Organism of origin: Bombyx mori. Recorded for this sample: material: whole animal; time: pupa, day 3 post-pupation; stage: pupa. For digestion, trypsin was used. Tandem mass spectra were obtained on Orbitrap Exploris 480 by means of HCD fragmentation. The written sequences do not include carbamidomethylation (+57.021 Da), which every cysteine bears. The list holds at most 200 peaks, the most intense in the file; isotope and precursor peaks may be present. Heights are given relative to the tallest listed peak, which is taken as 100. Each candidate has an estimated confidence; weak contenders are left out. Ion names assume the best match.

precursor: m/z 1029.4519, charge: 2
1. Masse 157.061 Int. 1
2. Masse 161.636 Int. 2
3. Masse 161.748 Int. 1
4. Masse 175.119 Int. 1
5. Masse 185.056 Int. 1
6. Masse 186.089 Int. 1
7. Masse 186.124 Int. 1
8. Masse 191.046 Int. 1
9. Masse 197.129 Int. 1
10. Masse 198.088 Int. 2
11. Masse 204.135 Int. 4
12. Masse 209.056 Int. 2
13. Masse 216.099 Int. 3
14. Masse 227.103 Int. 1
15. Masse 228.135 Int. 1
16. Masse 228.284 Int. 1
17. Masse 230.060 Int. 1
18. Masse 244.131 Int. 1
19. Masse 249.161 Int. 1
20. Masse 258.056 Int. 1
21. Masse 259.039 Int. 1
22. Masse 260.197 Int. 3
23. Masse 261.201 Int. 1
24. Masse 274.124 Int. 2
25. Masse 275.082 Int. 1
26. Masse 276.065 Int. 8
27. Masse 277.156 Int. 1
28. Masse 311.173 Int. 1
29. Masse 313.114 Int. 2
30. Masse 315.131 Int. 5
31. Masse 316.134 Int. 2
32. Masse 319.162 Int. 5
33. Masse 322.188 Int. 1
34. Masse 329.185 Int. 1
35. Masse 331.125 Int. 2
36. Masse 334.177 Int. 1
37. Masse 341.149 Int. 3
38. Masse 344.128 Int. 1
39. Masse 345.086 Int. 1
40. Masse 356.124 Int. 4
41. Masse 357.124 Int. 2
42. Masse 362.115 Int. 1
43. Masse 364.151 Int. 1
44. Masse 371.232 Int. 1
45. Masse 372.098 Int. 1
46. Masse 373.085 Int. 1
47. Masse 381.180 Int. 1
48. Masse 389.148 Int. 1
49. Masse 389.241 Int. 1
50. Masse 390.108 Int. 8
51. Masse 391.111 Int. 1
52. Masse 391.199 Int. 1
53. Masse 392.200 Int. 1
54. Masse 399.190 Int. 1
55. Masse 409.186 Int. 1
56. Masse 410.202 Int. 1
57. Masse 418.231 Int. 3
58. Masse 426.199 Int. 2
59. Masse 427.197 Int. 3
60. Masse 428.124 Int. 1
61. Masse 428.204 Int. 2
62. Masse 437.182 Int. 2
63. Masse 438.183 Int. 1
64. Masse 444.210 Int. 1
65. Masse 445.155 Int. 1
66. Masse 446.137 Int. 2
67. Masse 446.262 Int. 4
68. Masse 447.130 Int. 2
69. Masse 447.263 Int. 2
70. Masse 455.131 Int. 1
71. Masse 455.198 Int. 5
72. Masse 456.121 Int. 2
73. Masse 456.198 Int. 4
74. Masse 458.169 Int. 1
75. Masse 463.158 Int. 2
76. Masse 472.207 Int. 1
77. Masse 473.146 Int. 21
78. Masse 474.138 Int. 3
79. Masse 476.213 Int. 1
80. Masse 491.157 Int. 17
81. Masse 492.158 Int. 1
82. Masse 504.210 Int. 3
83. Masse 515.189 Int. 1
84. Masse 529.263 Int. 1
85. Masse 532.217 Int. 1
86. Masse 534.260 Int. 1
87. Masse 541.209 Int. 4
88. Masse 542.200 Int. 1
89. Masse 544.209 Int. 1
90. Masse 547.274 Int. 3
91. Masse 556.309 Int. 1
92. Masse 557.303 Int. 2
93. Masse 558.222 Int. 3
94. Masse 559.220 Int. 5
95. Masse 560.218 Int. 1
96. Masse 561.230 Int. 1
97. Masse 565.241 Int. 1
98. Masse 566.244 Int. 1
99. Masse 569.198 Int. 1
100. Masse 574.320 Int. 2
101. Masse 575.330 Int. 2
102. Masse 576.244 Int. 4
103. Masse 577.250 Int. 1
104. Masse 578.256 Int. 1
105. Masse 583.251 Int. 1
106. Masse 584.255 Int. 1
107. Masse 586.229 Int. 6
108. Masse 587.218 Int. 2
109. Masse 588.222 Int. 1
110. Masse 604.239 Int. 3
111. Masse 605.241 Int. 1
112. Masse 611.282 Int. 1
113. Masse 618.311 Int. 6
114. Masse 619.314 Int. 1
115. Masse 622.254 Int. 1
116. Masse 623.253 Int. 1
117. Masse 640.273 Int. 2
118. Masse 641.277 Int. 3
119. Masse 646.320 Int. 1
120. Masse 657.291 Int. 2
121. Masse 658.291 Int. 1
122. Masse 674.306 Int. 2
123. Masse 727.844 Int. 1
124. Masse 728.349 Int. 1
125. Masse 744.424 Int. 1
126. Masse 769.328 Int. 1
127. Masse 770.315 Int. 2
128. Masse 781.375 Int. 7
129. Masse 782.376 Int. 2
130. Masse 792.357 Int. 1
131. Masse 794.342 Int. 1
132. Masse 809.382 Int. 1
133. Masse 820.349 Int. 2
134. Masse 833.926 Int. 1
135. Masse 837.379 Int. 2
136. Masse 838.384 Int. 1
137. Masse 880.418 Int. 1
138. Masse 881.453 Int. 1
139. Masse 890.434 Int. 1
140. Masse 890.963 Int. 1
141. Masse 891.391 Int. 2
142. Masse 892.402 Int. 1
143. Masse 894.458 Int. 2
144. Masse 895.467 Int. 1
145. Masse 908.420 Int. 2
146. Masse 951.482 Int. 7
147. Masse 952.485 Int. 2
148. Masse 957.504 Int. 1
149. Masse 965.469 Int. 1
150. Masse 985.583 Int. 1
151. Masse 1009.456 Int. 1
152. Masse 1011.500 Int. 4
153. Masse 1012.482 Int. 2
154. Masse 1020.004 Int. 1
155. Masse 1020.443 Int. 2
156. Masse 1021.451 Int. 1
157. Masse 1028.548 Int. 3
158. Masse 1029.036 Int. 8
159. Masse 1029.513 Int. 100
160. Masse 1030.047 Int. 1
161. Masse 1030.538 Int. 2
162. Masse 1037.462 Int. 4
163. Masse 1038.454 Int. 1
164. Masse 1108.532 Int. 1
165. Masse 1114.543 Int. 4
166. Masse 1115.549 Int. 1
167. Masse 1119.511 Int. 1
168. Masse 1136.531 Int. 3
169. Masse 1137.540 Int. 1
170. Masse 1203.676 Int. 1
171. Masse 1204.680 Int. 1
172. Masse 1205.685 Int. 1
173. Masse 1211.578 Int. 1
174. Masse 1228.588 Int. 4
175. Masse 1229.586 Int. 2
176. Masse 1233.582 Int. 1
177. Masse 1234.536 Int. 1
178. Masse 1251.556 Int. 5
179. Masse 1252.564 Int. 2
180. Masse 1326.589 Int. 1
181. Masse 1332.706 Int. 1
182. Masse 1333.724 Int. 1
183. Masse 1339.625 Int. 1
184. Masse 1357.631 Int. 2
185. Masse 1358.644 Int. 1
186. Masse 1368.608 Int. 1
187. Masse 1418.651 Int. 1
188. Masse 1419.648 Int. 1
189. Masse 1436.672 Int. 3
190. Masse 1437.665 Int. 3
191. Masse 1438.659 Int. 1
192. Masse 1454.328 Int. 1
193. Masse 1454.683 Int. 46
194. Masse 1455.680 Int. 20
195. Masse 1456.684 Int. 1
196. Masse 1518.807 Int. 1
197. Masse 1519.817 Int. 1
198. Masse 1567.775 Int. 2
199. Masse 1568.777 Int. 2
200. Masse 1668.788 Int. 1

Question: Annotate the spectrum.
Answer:
y2-H2O 186.124
NT-H2O internal 198.088
y2 204.135
NT internal 216.099
PE internal 227.103
LY-CO internal 249.161
b2-H2O 258.056
b2 276.065
LY internal 277.156
NTL-H2O internal 311.173
DNT-H2O internal 313.114
y3 319.162
NTL internal 329.185
DNT internal 331.125
YGL internal 334.177
PEN internal 341.149
a3 362.115
YAE internal 364.151
b3-H2O 372.098
b3-NH3 373.085
b3 390.108
b3 iso1 391.111
y4 418.231
DNTL internal 444.210
b4-H2O 473.146
b4 491.157
b4 iso1 492.158
PENY internal 504.210
y5-H2O 529.263
y5 547.274
PENYG internal 561.230
a5 576.244
a5 iso1 577.250
b5-H2O 586.229
b5-NH3 587.218
b5-NH3 iso1 588.222
b5 604.239
b5 iso1 605.241
y6 618.311
y6 iso1 619.314
y13 2+ 727.844
y13 2+ iso1 728.349
y7 781.375
y7 iso1 782.376
y8 894.458
y8 iso1 895.467
y9 951.482
y9 iso1 952.485
y10 1114.543
y10 iso1 1115.549
y11 1228.588
y11 iso1 1229.586
y12-H2O 1339.625
y12 1357.631
y12 iso1 1358.644
y13-H2O 1436.672
y13-H2O iso1 1437.665
y13-H2O iso2 1438.659
y13 1454.683
y13 iso1 1455.680
y13 iso2 1456.684
y14 1567.775
y14 iso1 1568.777

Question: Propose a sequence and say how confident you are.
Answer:
  CDNTLPENYGLYAEVDGK: 90%

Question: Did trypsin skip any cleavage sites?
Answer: Count: 0.

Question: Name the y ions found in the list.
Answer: y2, y3, y4, y5, y6, y7, y8, y9, y10, y11, y12, y13 and y14.